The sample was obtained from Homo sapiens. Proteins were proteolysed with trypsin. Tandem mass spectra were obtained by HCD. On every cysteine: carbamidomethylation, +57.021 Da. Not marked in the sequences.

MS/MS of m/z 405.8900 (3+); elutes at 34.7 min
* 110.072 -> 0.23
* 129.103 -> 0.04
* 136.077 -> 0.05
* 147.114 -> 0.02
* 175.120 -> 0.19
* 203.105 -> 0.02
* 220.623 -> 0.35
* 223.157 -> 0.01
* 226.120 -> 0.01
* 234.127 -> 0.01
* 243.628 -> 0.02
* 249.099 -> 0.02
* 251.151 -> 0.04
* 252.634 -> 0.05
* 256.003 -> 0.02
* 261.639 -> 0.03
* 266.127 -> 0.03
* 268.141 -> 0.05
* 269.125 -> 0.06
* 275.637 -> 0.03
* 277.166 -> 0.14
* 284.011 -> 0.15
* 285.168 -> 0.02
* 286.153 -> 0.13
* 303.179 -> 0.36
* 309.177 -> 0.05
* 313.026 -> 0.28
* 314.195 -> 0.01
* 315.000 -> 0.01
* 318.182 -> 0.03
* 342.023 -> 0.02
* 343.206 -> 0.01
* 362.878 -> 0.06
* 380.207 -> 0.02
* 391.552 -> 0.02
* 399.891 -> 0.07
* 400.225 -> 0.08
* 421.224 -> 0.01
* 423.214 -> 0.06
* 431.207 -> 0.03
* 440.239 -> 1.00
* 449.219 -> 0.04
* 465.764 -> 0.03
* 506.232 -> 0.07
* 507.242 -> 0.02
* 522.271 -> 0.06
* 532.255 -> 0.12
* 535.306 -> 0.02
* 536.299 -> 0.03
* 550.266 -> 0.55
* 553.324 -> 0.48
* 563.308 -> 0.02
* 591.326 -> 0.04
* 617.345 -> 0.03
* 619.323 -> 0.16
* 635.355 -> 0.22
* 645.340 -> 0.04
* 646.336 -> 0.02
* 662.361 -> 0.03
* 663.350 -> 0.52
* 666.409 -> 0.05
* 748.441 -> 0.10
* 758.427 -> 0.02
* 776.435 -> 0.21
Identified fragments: 175.120 -> y1, 303.179 -> y2, 440.239 -> y3, 220.623 -> y3++, 553.324 -> y4, 277.166 -> y4++, 666.409 -> y5, 465.764 -> y7++, 362.878 -> y8+++, 286.153 -> b2, 449.219 -> b3, 550.266 -> b4, 275.637 -> b4++, 663.350 -> b5, 776.435 -> b6, 285.168 -> y2-H2O, 423.214 -> y3-NH3, 536.299 -> y4-NH3, 535.306 -> y8-NH3++, 268.141 -> b2-H2O, 269.125 -> b2-NH3, 431.207 -> b3-H2O, 532.255 -> b4-H2O, 645.340 -> b5-H2O, 758.427 -> b6-H2O, 380.207 -> b6-NH3++, 421.224 -> a3, 522.271 -> a4, 635.355 -> a5, 748.441 -> a6, 399.891 -> precursor-H2O+++, 223.157 -> internal LH-CO, 251.151 -> internal LH, 266.127 -> internal HQ, 110.072 -> immonium H, 136.077 -> immonium Y, 400.225 -> precursor-H2O+++ 13C
Peptide: ERYTILHQR [good]
Mods: none; Backbone bonds with an ion: 8 of 8; Protein match: DNA polymerase epsilon subunit 2 (POLE2, P56282); Protein's organism: Homo sapiens; Measured neutral mass: 1214.648 Da; Order not shown by the fragments: none